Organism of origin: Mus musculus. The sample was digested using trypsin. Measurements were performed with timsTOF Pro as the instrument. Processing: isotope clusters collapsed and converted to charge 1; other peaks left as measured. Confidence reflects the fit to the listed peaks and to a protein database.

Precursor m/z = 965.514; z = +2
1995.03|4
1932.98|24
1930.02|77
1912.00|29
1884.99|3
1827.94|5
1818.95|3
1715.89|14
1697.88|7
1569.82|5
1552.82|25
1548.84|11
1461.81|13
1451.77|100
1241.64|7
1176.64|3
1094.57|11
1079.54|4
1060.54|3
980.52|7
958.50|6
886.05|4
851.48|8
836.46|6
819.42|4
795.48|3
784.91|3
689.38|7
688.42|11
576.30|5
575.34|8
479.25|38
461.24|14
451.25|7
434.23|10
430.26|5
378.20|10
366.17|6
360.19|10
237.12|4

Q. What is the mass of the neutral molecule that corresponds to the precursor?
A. The expression (m/z − 1.00728) × 2 evaluates to 1929.013 Da.

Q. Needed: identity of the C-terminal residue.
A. Lysine, written K.

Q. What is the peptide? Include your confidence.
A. LTYTPIFNEYISLVEK, 99%

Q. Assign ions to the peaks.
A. 575.34 [y5]; 688.42 [y6 +I]; 851.48 [y7 +Y]; 980.52 [y8 +E]; 1094.57 [y9 +N]; 1241.64 [y10 +F]; 1451.77 [y12 +PI]; 1552.82 [y13 +T]; 1715.89 [y14 +Y]; 378.20 [b3 +LTY]; 479.25 [b4 +T]; 576.30 [b5 +P]; 689.38 [b6 +I]; 836.46 [b7 +F]; 1079.54 [b9 +NE]; 1697.88 [y14-H2O]; 360.19 [b3-H2O]; 461.24 [b4-H2O]; 451.25 [a4]; 1930.02 [precursor]; 366.17 [internal TYT]